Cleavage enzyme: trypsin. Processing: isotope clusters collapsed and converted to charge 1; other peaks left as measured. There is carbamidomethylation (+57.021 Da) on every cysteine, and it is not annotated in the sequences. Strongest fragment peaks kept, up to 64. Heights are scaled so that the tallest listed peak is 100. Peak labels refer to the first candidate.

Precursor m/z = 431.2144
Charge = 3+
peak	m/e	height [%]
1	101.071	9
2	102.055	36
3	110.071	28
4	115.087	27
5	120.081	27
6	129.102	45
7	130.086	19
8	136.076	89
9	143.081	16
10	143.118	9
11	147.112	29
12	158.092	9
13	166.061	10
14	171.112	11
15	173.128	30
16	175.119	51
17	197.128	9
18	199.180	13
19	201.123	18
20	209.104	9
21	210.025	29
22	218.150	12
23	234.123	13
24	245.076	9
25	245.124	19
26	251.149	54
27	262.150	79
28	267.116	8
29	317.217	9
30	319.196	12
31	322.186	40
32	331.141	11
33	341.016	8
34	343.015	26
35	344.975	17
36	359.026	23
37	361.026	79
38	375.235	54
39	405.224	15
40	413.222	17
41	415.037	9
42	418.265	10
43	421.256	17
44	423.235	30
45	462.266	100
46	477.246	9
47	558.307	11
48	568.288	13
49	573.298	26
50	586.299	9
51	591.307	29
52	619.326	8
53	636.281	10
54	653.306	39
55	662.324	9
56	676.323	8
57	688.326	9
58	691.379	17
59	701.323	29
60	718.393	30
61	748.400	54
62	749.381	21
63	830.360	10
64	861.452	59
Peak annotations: 102.055: immonium E, 110.071: immonium H, 136.076: immonium Y, 158.092: y1-NH3, 173.128: internal-SI-CO, 175.119: y1, 201.123: internal-SI, 209.104: internal-HA, 245.076: internal-DE, 245.124: y2-NH3, 251.149: b2, 262.150: y2, 322.186: b3, 375.235: y3, 405.224: b4-H2O, 423.235: b4, 462.266: y4, 568.288: b5-H2O, 573.298: y5-H2O, 586.299: b5, 591.307: y5, 688.326: y6-H2O, 701.323: b6, 830.360: b7
Putative peptide: LHATYDESISR
Posterior probability: 99%
PTMs: none
Elemental formula: C55H86N16O20
Monoisotopic mass: 1290.6204 Da
Error: +0.7 ppm
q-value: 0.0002